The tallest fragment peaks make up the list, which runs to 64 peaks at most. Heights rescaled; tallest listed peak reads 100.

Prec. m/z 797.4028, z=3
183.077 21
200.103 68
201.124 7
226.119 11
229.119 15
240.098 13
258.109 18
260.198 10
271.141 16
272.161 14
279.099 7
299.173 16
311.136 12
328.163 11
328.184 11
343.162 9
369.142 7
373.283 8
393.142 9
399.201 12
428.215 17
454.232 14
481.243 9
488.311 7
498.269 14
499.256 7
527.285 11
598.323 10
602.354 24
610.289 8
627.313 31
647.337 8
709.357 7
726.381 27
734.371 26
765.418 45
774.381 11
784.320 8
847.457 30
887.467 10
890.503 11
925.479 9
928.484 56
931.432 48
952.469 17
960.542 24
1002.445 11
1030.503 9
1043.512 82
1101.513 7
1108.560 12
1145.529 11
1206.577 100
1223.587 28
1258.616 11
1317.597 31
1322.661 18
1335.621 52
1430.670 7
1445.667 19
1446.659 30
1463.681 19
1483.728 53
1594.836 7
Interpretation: SDQEEDKGIVSEILISDSQGLK
Estimated confidence: 0.90
PTMs: none | Elemental formula: C100H168N26O41 | Monoisotopic mass: 2389.1860 Da | Mass error: +0.2 ppm | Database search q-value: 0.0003 | Taxon: Saccharomyces cerevisiae | Precursor neutral mass: 2389.187 Da
Assigned peaks:
y2 260.198
y6 647.337
y7 734.371
y8 847.457
y9 960.542
b9 1002.445
b10 1101.513
b12 1317.597
b13 1430.670

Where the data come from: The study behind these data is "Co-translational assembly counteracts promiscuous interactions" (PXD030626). The specimen is from Saccharomyces cerevisiae. Sample conditions: material: affinity pull-down eluate. Protease for the digest: trypsin. Instrument used: Orbitrap Fusion Lumos. Multiply charged fragments may be listed at their singly charged m/z, since the data were charge-deconvoluted.